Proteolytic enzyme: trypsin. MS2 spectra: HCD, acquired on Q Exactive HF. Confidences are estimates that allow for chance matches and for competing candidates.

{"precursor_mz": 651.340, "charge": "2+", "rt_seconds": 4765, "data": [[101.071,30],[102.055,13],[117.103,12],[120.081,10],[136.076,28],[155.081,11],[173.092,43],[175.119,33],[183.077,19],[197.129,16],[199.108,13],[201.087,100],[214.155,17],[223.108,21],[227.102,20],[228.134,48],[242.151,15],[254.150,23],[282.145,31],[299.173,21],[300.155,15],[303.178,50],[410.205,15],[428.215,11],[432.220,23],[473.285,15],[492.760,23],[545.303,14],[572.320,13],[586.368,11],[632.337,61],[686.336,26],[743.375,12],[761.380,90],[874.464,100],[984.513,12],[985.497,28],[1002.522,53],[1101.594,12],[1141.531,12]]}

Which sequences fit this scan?
EAVQLESLEQR (0.99)

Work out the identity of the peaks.
m/z 175.119: y1 +R
m/z 303.178: y2 +Q
m/z 432.220: y3 +E
m/z 545.303: y4 +L
m/z 632.337: y5 +S
m/z 761.380: y6 +E
m/z 874.464: y7 +L
m/z 1002.522: y8 +Q
m/z 1101.594: y9 +V
m/z 201.087: b2 +EA
m/z 300.155: b3 +V
m/z 428.215: b4 +Q
m/z 743.375: y6-H2O
m/z 984.513: y8-H2O
m/z 985.497: y8-NH3
m/z 492.760: y8-H2O^2
m/z 183.077: b2-H2O
m/z 282.145: b3-H2O
m/z 410.205: b4-H2O
m/z 102.055: a1
m/z 173.092: a2
m/z 214.155: int QL-CO
m/z 228.134: int VQ
m/z 242.151: int QL
m/z 299.173: int AVQ
m/z 101.071: Q immonium

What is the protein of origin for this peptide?
NADAR domain-containing protein (C08E8.4, G5EFJ3, Caenorhabditis elegans), residues 193 to 203.

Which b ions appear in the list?
b2, b3 and b4.

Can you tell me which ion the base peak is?
The ion observed at m/z 201.087 is b2. It represents the first 2 residues (EA), charge 1+.